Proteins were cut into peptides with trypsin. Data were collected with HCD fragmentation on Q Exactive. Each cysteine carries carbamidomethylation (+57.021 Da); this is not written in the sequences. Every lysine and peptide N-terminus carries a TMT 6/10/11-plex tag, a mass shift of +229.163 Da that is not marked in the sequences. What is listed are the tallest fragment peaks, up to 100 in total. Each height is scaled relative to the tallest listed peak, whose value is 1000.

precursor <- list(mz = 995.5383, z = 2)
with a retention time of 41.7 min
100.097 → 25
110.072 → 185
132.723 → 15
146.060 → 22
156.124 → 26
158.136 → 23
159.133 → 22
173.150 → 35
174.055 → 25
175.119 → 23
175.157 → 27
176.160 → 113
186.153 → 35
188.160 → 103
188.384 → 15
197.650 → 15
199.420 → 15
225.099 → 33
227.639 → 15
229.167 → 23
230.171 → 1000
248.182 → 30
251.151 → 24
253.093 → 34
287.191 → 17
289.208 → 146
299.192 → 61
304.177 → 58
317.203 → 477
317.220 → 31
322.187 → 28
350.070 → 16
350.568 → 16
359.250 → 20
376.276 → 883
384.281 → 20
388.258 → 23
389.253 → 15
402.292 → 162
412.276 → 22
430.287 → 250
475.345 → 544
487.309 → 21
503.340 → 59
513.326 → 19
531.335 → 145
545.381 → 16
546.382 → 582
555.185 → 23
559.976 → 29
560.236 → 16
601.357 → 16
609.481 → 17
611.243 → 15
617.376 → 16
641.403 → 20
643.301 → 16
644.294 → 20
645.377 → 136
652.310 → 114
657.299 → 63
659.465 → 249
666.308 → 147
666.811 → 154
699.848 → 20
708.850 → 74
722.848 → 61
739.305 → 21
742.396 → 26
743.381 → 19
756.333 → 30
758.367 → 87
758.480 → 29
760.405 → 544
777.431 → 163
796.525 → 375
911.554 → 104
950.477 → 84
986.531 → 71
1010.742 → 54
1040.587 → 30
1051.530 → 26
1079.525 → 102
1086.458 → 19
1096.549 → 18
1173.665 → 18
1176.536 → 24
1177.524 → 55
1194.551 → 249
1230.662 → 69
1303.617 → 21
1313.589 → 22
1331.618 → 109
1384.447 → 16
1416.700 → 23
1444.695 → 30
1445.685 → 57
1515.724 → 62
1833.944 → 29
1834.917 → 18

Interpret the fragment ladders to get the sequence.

For precursor m/z 995.5383 and charge 2+: neutral mass 1989.062 Da.

Here is the y series, read from the C-terminus and starting from water plus a proton (19.018):
y1 376.276: +357.258 = K(+229.16)
y2 475.345: +99.069 = V
y3 546.382: +71.037 = A
y4 659.465: +113.083 = L/I
y5 796.525: +137.060 = H
y6 911.554: +115.029 = D
y7 1040.587: +129.033 = E
y8 1230.662: +190.075 = W(+3.99)
The whole peptide (MH+) lies 759.41 above the last y ion, matching an unassigned stretch

We read the b series from the N-terminus, starting from a proton (1.007):
b1 317.203: +316.196 = S with the terminal +229.16
b2 430.287: +113.084 = L/I
b3 531.335: +101.048 = T
b4 645.377: +114.042 = N
b5 760.405: +115.028 = D
b6 950.477: +190.072 = W(+3.99)
b7 1079.525: +129.048 = E
b8 1194.551: +115.026 = D
b9 1331.618: +137.067 = H
b10 1444.695: +113.077 = L/I
b11 1515.724: +71.029 = A
Last b ion to whole peptide (MH+, less water): 456.33 = maybe K(+229.16) + V; order not shown

SLTNDW[+3.9949]EDHLAVK, calculated mass 1989.057 Da, is the peptide that was matched. Telling L from I takes more than these masses.

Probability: 90%
Fragment matches:
m/z 230.171: tag ion
m/z 376.276: y1
m/z 546.382: y3
m/z 475.345: y2
m/z 760.405: b5
m/z 317.203: b1
m/z 796.525: y5
m/z 430.287: b2
m/z 659.465: y4
m/z 1194.551: b8
m/z 110.072: Imm-H
m/z 402.292: a2
m/z 666.811: b9^2 M+1
m/z 666.308: b9^2
m/z 289.208: a1
m/z 531.335: b3
m/z 645.377: b4
m/z 1331.618: b9
m/z 911.554: y6
m/z 1079.525: b7
m/z 758.367: b11^2
m/z 950.477: b6
m/z 986.531: p-H2O^2
m/z 1230.662: y8
m/z 657.299: b9-H2O^2
m/z 1515.724: b11
m/z 722.848: b10^2
m/z 503.340: a3
m/z 1177.524: b8-NH3
m/z 253.093: internal DH
m/z 225.099: internal DH-CO
m/z 1444.695: b10
m/z 1040.587: y7
m/z 322.187: internal HLA
m/z 1051.530: a7
m/z 742.396: b5-H2O
m/z 1176.536: b8-H2O
m/z 251.151: internal HL
m/z 1416.700: a10
m/z 412.276: b2-H2O
m/z 1313.589: b9-H2O
m/z 1303.617: a9
m/z 359.250: y1-NH3
m/z 513.326: b3-H2O
m/z 743.381: b5-NH3